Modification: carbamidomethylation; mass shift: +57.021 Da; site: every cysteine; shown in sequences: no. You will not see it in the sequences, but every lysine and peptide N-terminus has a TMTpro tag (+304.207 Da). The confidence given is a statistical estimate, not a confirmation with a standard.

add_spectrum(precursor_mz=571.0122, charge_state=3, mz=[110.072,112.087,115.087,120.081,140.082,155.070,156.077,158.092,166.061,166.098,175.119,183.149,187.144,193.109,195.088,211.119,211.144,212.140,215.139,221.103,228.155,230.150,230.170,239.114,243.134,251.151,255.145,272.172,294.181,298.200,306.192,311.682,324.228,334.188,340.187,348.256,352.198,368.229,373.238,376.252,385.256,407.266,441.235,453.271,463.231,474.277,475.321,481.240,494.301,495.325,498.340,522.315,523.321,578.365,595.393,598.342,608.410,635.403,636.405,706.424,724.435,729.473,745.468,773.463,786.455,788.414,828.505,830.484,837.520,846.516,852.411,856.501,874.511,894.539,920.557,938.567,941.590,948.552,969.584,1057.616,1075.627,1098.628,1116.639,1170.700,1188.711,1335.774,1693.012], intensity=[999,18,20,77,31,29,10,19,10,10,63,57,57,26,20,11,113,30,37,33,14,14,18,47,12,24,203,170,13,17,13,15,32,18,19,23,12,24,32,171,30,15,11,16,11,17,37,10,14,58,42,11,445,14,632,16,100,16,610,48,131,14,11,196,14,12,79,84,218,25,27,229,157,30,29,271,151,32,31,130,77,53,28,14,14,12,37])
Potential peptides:
1) AFLHTLEPLIPR | 99%
Chemical formula: C75[13C]7H132N18[15N]2O19
Explained intensity: 87%
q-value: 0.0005
From protein: Scaffold protein ILK (ILK, Q13418)
Organism: Homo sapiens
Peptide ends: one end was not made by the enzyme
Order not shown by the fragments: none
Fragment assignments: 175.119 [y1] | 272.172 [y2] | 385.256 [y3] | 498.340 [y4] | 595.393 [y5] | 298.200 [y5++] | 724.435 [y6] | 837.520 [y7] | 938.567 [y8] | 1075.627 [y9] | 1188.711 [y10] | 1335.774 [y11] | 376.252 [b1] | 523.321 [b2] | 636.405 [b3] | 773.463 [b4] | 874.511 [b5] | 494.301 [b6++] | 1116.639 [b7] | 158.092 [y1-NH3] | 255.145 [y2-NH3] | 368.229 [y3-NH3] | 578.365 [y5-NH3] | 706.424 [y6-H2O] | 920.557 [y8-H2O] | 1057.616 [y9-H2O] | 1170.700 [y10-H2O] | 856.501 [b5-H2O] | 969.584 [b6-H2O] | 1098.628 [b7-H2O] | 598.342 [b8-H2O++] | 348.256 [a1] | 495.325 [a2] | 608.410 [a3] | 745.468 [a4] | 846.516 [a5] | 183.149 [internal PL-CO] | 187.144 [internal TL-CO] | 211.119 [internal HT-CO] | 211.144 [internal PL] | 215.139 [internal TL] | 221.103 [internal HT-H2O] | 239.114 [internal HT] | 243.134 [internal LE] | 251.151 [internal LH] | 324.228 [internal PLI] | 334.188 [internal LHT-H2O] | 340.187 [internal LEP] | 352.198 [internal LHT] | 441.235 [internal TLEP] | 453.271 [internal LEPL] | 481.240 [internal HTLE] | 110.072 [Imm-H] | 112.087 [Imm-R-NH3] | 120.081 [Imm-F]

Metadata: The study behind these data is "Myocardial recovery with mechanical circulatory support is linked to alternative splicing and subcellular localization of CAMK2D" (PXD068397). The biological source of the sample is Homo sapiens. The peptides come from proteins digested with trypsin. The instrument used was Q Exactive HF-X. Peaks come from MaxQuant's processed lists, in which most multiply charged fragments are given as 1+.